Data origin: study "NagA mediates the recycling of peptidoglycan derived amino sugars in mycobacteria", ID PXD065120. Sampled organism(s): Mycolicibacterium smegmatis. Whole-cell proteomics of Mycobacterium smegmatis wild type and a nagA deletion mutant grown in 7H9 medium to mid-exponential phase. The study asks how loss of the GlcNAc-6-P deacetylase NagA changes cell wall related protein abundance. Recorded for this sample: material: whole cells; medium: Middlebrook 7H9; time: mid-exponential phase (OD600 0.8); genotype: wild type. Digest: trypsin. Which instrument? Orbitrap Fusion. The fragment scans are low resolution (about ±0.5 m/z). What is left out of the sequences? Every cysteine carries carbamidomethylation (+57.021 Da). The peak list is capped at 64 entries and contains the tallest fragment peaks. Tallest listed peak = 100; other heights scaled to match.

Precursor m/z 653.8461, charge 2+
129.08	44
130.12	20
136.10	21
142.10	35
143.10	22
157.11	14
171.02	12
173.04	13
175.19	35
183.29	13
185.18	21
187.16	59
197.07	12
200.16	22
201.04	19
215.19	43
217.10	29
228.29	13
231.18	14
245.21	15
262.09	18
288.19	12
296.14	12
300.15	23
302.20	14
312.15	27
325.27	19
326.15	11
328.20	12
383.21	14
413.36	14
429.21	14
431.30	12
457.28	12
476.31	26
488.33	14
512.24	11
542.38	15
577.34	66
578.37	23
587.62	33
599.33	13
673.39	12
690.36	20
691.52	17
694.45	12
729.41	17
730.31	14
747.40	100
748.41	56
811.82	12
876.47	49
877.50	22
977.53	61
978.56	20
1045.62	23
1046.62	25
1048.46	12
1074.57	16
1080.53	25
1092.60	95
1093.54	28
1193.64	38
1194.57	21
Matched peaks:
175.19	y1
262.09	y2
476.31	y4
577.34	y5
690.36	y6
747.40	y7
876.47	y8
977.53	y9
1092.60	y10
1193.64	y11
215.19	b2
431.30	b4
1045.62	b10
157.11	y1-H2O
673.39	y6-NH3
729.41	y7-H2O
1074.57	y10-H2O
197.07	b2-H2O
312.15	b3-H2O
599.33	b6-H2O
187.16	a2
302.20	a3
578.37	y5 isotope
748.41	y7 isotope
877.50	y8 isotope
978.56	y9 isotope
1093.54	y10 isotope
1194.57	y11 isotope
Call: ITDTEGLTTLSR (confidence 99%)
Mods: none; Formula: C54H95N15O22; Matched intensity: 59%; Bonds covered: 10 of 11; Observed mass: 1305.678 Da